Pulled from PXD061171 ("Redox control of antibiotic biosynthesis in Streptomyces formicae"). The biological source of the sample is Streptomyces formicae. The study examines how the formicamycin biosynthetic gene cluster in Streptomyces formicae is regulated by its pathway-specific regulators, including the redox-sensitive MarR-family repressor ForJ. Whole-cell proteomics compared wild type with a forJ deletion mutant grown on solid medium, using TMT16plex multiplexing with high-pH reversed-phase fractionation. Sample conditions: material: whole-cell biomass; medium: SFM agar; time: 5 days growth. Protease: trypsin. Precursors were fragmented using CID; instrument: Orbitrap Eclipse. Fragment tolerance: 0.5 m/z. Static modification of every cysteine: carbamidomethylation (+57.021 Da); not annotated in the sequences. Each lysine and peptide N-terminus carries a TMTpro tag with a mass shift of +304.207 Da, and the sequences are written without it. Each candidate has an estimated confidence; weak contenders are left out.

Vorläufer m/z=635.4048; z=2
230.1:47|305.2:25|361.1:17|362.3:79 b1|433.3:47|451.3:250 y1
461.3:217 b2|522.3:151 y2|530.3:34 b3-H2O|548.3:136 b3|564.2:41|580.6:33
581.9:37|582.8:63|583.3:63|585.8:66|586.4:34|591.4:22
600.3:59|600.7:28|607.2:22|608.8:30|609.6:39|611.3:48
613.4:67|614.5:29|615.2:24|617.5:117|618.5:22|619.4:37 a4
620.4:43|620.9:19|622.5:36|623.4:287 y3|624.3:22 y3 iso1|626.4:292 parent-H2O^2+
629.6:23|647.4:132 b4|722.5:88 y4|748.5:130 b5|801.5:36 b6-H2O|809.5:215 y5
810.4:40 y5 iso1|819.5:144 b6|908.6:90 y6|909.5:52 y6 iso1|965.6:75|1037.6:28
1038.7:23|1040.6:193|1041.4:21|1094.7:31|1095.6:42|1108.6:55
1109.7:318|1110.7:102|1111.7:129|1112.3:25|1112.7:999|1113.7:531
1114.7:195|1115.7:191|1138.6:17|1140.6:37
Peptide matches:
1. GVSVTAK | almost certain
Modifications: only the fixed ones; Calculated monoisotopic mass: 1268.7949 Da; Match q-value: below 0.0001; From protein: SD-repeat containing protein B domain-containing protein (KY5_0206c, A0A291Q152); Taxon: Streptomyces formicae; Measured neutral mass: 1268.795 Da; Order not shown by the fragments: none